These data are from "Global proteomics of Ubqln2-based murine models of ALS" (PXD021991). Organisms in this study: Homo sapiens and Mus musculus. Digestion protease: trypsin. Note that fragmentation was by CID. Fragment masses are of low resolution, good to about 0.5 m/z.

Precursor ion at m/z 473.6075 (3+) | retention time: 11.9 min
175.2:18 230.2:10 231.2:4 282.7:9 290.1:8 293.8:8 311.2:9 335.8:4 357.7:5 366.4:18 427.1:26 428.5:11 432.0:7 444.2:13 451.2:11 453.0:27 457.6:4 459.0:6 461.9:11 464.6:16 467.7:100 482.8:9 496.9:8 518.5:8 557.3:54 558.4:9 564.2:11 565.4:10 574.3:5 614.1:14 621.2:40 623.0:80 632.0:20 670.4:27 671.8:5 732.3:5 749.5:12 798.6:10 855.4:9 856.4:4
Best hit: [TMT6plex]-TLLLQGHHDR (prob. 99%)
Chemical formula: C59[13C]4H104N19[15N]O17 | Protein match: WD repeat and FYVE domain-containing protein 1 (Wdfy1, E9Q4P1) | Protein positions: 235-244 | Residues whose order the peaks leave open: T1-L2
Annotation:
175.2 18 y1+
230.2 10 unassigned
231.2 4 unassigned
282.7 9 unassigned
290.1 8 y2+
293.8 8 unassigned
311.2 9 y5++
335.8 4 unassigned
357.7 5 unassigned
366.4 18 unassigned
427.1 26 y3+
428.5 11 b6++
432.0 7 unassigned
444.2 13 b2+
451.2 11 unassigned
453.0 27 unassigned
457.6 4 unassigned
459.0 6 unassigned
461.9 11 unassigned
464.6 16 unassigned
467.7 100 precursor-H2O+++
482.8 9 unassigned
496.9 8 b7++
518.5 8 unassigned
557.3 54 b3+
558.4 9 b3+ 13C
564.2 11 y4+
565.4 10 unassigned
574.3 5 unassigned
614.1 14 unassigned
621.2 40 y5+
623.0 80 b9++
632.0 20 unassigned
670.4 27 b4+
671.8 5 unassigned
732.3 5 y6-NH3+
749.5 12 unassigned
798.6 10 b5+
855.4 9 b6+
856.4 4 b6+ 13C